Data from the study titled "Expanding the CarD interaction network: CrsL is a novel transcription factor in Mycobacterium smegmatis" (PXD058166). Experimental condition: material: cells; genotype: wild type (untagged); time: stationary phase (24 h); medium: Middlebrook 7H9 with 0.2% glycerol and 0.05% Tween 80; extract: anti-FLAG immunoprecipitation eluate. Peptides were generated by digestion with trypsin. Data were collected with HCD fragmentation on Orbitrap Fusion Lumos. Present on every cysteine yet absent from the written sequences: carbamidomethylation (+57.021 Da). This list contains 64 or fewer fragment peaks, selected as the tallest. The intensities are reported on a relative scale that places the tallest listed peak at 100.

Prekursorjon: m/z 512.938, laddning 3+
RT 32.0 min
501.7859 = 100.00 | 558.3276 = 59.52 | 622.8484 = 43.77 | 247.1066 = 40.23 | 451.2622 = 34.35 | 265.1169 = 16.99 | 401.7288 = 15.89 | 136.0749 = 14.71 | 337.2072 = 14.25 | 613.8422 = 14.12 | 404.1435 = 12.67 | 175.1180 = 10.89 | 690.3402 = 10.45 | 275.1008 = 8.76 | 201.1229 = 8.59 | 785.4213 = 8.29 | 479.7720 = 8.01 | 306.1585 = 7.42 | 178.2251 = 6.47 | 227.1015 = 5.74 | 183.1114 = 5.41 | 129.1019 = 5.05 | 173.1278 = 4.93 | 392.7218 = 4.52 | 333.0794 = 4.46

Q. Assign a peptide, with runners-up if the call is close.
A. EYELTVETQLRR
Match probability: 99%
Other possibilities: none found

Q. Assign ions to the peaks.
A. 136.0749 (Y immonium), 173.1278 (internal-TV-CO), 175.1180 (y1), 183.1114 (internal-TV-H2O), 201.1229 (internal-TV), 265.1169 (a2), 275.1008 (b2-H2O), 337.2072 (y5²⁺), 392.7218 (y6-H2O²⁺), 401.7288 (y6²⁺), 404.1435 (b3-H2O), 451.2622 (y7²⁺), 501.7859 (y8²⁺), 558.3276 (y9²⁺), 613.8422 (y10-H2O²⁺), 622.8484 (y10²⁺), 785.4213 (y6-NH3)

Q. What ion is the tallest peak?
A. m/z 501.7859 represents y8²⁺, namely the last 8 residues (TVETQLRR), charge 2+.

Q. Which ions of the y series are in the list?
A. y1, y5, y6, y7, y8, y9 and y10.